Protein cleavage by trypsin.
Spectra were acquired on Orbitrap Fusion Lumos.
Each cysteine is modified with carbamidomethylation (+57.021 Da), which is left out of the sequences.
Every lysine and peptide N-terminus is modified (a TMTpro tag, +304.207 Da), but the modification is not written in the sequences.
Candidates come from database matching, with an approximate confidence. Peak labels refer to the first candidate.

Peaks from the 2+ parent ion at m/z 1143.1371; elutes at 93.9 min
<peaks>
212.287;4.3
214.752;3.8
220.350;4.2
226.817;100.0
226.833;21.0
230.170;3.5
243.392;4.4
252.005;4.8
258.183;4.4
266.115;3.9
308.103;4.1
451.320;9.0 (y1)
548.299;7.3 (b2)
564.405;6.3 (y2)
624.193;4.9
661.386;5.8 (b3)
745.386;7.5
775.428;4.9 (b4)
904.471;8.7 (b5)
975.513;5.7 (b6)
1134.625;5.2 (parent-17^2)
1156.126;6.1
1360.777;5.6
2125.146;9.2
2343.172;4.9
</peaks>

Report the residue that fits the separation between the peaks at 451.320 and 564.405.
Delta = 113.085; match: leucine or isoleucine (L/I) (residue mass 113.084).

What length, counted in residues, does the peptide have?
It has 15 residues.

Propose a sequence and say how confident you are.
NELNEAAETLANFLK, 99%

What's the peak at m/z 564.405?
You are looking at y2 at m/z 564.405, which corresponds to the last 2 residues (LK), charge 1+.

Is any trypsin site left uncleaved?
It has none.

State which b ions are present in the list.
b2, b3, b4, b5 and b6.

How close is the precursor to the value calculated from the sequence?
Computed m/z 1143.1353, giving +1.6 ppm error.